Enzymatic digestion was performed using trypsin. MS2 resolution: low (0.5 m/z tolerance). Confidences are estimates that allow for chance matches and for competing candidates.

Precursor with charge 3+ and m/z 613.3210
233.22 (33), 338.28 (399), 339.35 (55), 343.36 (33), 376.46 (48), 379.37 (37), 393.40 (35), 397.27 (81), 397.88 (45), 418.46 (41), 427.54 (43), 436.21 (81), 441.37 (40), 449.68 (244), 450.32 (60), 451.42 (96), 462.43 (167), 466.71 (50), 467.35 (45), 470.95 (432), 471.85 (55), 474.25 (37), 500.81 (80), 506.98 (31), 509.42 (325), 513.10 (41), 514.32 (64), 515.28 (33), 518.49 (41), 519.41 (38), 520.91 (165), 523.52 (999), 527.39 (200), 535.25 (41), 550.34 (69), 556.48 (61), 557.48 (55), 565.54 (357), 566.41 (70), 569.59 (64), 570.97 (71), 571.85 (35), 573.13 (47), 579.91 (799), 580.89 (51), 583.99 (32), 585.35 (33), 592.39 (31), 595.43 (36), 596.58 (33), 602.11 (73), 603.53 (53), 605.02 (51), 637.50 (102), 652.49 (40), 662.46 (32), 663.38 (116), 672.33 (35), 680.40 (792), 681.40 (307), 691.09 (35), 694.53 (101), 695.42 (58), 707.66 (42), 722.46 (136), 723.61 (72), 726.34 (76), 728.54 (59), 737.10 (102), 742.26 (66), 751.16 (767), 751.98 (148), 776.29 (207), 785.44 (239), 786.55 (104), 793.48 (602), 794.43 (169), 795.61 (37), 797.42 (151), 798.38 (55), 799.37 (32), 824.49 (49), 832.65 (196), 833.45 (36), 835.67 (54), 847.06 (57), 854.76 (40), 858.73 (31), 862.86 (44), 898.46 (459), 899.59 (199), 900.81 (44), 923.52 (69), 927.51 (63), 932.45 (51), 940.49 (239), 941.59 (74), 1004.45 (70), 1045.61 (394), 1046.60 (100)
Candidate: DEGRDVLLFIDNIYR
How sure: 0.99
Molecular formula: C82H128N22O26; Precursor mass error: +2.3 ppm; Explained intensity: 67%; Backbone bonds with an ion: 10 of 14; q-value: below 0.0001; Order taken from the database: D1-E2, G3-V6
What each peak is: y(2) 338.28, y(6) 2+ 397.27, b(8) 2+ 449.68, y(3) 451.42, y(7) 2+ 470.95, b(9) 2+ 523.52, y(8) 2+ 527.39, y(4) 565.54, y(4) iso1 566.41, b(10) 2+ 579.91, y(9) 2+ 583.99, b(11) 2+ 637.50, y(5)-NH3 663.38, b(6) 672.33, y(5) 680.40, y(5) iso1 681.40, b(12) 2+ 694.53, b(13) 2+ 751.16, b(7) 785.44, b(7) iso1 786.55, y(6) 793.48, y(6) iso1 794.43, y(13) 2+ 797.42, b(14) 2+ 832.65, b(8) 898.46, b(8) iso1 899.59, y(7) 940.49, y(7) iso1 941.59, b(9) 1045.61, b(9) iso1 1046.60